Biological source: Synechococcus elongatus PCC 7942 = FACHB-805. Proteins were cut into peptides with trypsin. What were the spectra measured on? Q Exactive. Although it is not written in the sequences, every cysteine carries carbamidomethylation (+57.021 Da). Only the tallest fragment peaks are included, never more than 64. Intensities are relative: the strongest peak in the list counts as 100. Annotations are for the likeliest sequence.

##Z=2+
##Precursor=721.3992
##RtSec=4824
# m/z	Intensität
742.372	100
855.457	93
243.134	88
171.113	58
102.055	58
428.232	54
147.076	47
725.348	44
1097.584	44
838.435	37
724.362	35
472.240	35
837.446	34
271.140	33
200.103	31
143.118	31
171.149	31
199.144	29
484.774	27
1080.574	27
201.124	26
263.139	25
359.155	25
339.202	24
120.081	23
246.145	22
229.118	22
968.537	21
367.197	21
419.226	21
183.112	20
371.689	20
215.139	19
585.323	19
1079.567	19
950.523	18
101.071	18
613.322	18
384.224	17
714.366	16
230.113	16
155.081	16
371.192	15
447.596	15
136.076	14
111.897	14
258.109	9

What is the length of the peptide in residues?
14 residues in total.

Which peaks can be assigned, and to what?
| m/z | ion |
|---|---|
| 147.08 | y2+ |
| 246.15 | y3+ |
| 200.10 | b2+ |
| 271.14 | b3+ |
| 384.22 | b4+ |
| 742.37 | b7+ |
| 855.46 | b8+ |
| 968.54 | b9+ |
| 1097.58 | b10+ |
| 367.20 | b4-NH3+ |
| 724.36 | b7-H2O+ |
| 725.35 | b7-NH3+ |
| 837.45 | b8-H2O+ |
| 838.44 | b8-NH3+ |
| 950.52 | b9-H2O+ |
| 1079.57 | b10-H2O+ |
| 101.07 | a1+ |
| 143.12 | internal VA-CO |
| 171.11 | internal VA |
| 171.15 | internal VV-CO |
| 199.14 | internal VV |
| 201.12 | internal EV-CO |
| 215.14 | internal IT |
| 229.12 | internal EV |
| 230.11 | internal TQ |
| 243.13 | internal EL |
| 258.11 | internal QE |
| 359.16 | internal TQE |
| 371.19 | internal QEL |
| 472.24 | internal ITQE |
| 102.06 | E immonium |

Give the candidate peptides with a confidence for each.
QAAITQELLEVVAG [confident, 99%]

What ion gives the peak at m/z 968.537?
The signal at m/z 968.537 corresponds to b9+, namely the first 9 residues (QAAITQELL), charge 1+.

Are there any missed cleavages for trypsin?
No, none.